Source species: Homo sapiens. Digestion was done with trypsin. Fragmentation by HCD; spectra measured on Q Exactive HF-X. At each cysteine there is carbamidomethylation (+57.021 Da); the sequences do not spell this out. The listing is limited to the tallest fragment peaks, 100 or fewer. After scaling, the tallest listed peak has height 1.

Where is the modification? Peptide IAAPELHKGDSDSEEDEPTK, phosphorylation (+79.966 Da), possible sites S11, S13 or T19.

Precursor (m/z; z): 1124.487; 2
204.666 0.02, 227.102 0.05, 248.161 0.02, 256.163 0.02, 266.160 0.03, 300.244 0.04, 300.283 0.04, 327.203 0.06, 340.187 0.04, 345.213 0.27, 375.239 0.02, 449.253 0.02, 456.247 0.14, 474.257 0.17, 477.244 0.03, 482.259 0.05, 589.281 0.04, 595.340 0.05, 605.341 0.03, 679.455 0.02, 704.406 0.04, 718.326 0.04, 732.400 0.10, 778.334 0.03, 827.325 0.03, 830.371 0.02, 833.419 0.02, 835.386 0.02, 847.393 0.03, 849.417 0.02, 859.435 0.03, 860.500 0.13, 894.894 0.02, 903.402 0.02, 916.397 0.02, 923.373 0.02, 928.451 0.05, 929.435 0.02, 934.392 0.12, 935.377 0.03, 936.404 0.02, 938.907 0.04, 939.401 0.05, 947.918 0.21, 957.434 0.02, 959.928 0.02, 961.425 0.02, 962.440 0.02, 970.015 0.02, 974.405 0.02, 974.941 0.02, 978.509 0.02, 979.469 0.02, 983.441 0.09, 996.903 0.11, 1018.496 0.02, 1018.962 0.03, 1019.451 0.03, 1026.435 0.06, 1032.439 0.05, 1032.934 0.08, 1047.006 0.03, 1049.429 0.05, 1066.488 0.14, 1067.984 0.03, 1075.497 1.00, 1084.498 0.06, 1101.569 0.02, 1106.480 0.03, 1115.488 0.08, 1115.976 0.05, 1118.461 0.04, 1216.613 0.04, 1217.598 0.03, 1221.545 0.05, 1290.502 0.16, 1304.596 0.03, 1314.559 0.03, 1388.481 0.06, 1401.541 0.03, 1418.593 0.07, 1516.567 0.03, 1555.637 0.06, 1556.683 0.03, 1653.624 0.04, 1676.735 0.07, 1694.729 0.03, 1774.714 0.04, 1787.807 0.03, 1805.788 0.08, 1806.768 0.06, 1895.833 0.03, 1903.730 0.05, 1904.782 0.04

y8 at 934.392, y9 at 1049.429 and b12 at 1314.559: consistent with S11, not with S13. The observation of y3 at 345.213, y4 at 474.257 and y8 at 934.392 is consistent with S11 and inconsistent with T19. Answer: S11 (IAAPELHKGDS[+79.9663]DSEEDEPTK).

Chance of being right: 99%
Fragment ions:
227.102  int. PE
248.161  y2
256.163  b3
266.160  int. HK
327.203  y3-18
340.187  int. PEL
345.213  y3
456.247  y4-18
474.257  y4
477.244  int. PELH
482.259  b5
589.281  y5
595.340  b6
605.341  int. PELHK
704.406  a7
718.326  y6
732.400  b7
778.334  y14-98(2+)
827.325  y14(2+)
860.500  b8
903.402  b17-98(2+)
916.397  y8-18
934.392  y8
947.918  y17-98(2+)
983.441  y18-98(2+)
996.903  y17(2+)
1018.962  y19-98(2+)
1032.439  y18(2+)
1032.934  y18(2+)+i
1049.429  y9
1075.497  parent-98(2+)
1101.569  b11-98
1115.488  parent-18(2+)
1115.976  parent-17(2+)
1118.461  y10-98
1216.613  b12-98
1290.502  y12-98
1314.559  b12
1388.481  y12
1418.593  y13-98
1516.567  y13
1555.637  y14-98
1653.624  y14
1676.735  b16-98
1774.714  b16
1805.788  b17-98
1903.730  b17